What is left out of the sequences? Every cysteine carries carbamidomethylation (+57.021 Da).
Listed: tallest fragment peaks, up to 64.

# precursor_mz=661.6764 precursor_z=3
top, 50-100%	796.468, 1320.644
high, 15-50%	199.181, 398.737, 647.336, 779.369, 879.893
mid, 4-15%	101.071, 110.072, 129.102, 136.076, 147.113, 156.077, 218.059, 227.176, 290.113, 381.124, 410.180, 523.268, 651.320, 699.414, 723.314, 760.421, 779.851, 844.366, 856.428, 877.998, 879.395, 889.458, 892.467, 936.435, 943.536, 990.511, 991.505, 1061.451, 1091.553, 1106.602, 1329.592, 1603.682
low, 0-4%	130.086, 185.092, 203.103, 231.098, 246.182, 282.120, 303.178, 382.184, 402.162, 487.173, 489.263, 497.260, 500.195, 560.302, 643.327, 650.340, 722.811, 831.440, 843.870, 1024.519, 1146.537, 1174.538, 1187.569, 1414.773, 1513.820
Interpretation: SGHQIQQLTTEISANEVK
Confidence: secure, 99%
Modified residues: none
Precursor mass error: +0.2 ppm
Intensity explained: 27%
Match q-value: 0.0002
Protein match: Occludin-Related Y (ORY, Q5LJN3)
Interpreted peaks:
- immonium Q, 101.071
- immonium H, 110.072
- y1-18, 129.102
- y1-17, 130.086
- y1, 147.113
- y2, 246.182
- b3, 282.120
- a4, 382.184
- SANE internal, 402.162
- b4, 410.180
- y4, 489.263
- b9^2+, 497.260
- b5, 523.268
- y5, 560.302
- y6, 647.336
- b6, 651.320
- y7, 760.421
- b7, 779.369
- y8, 889.458
- b8, 892.467
- y9, 990.511
- y10, 1091.553
Probably co-isolated: GCYFPPAAVVSR, charge 2, m/z 662.33; its peaks: b2 218.059, b3 381.124, y7 699.414, y8 796.468, y9 943.536, y10 1106.602

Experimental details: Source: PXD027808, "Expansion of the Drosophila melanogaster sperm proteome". Sample origin: Drosophila melanogaster. Recorded for this sample: strain: w1118; material: sperm from seminal vesicles; time: 7 days old; medium: cornmeal medium. Protein cleavage by trypsin. The mass spectrometer used for acquisition was Q Exactive.